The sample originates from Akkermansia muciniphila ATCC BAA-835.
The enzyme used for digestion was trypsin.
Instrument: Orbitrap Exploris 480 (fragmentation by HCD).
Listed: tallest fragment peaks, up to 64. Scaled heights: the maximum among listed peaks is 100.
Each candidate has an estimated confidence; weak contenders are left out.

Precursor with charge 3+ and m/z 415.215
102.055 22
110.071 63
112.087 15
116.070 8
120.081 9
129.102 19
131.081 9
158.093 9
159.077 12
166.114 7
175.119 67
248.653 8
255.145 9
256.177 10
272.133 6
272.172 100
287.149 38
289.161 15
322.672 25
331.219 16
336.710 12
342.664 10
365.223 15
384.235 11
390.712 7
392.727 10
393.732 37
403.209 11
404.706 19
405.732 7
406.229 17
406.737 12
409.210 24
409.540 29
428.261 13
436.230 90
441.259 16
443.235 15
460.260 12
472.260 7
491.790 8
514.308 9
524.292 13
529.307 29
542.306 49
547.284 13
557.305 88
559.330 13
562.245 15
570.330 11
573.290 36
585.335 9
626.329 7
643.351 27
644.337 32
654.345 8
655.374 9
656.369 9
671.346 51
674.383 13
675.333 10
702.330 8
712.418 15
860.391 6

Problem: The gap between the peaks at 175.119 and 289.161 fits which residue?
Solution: Spacing 114.042 -> asparagine (N), residue mass 114.043.

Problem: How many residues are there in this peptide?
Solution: A total of 10 residues.

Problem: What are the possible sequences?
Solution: RVQGTEHFNR (prob. 0.99)

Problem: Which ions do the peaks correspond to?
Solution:
436.230	y3+
175.119	y1+
110.071	Imm-H
671.346	b6+
542.306	b5+
287.149	y4++
573.290	y4+
409.540	precursor-NH3+++
643.351	a6+
409.210	precursor-H2O+++
102.055	Imm-E
404.706	b7++
441.259	b4+
289.161	y2+
112.087	Imm-R-NH3
524.292	b5-H2O+
159.077	GT internal
384.235	b3+
342.664	y5-H2O++
256.177	b2+
131.081	GT-CO internal
120.081	b2-NH3++
514.308	a5+
158.093	y1-NH3+
702.330	y5+
272.133	y2-NH3+
860.391	y7+

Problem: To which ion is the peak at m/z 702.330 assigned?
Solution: Peak at m/z 702.330, assigned y5+: the last 5 residues (EHFNR), charge 1+.